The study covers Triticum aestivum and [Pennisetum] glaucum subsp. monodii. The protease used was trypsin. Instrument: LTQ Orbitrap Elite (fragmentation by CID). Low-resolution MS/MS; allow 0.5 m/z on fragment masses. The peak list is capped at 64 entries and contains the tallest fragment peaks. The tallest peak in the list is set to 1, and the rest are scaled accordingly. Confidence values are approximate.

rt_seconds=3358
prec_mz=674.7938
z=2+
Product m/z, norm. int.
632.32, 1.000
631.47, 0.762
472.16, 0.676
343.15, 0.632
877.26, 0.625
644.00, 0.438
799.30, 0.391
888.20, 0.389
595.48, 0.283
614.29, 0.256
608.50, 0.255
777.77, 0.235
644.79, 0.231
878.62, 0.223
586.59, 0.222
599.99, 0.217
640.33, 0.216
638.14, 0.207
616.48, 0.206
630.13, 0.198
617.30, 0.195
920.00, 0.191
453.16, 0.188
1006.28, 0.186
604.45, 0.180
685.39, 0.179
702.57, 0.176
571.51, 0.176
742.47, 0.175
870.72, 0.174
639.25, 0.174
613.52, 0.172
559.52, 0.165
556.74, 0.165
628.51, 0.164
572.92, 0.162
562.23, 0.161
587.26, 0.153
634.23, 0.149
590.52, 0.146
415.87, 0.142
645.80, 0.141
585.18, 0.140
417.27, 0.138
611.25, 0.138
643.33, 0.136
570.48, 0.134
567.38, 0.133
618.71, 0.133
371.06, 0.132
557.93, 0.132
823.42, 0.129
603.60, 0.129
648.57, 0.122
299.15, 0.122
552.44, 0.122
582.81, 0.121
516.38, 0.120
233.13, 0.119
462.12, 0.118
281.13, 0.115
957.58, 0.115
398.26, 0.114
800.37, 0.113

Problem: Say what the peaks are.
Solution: y3 at 343.15, y4 at 472.16, y7 at 685.39, y9 at 799.30, b10 at 877.26, b11 at 1006.28, y6-NH3 at 611.25, y9 M+1 at 800.37

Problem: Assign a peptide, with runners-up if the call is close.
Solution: (ac)-M(ox)DSSAGGGGVEPAR
Chance of being right: 99%

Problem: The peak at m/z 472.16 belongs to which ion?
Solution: m/z 472.16 represents y4, namely the last 4 residues (EPAR), charge 1+.

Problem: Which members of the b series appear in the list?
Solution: b10 and b11.

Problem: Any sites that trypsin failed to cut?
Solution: None were missed.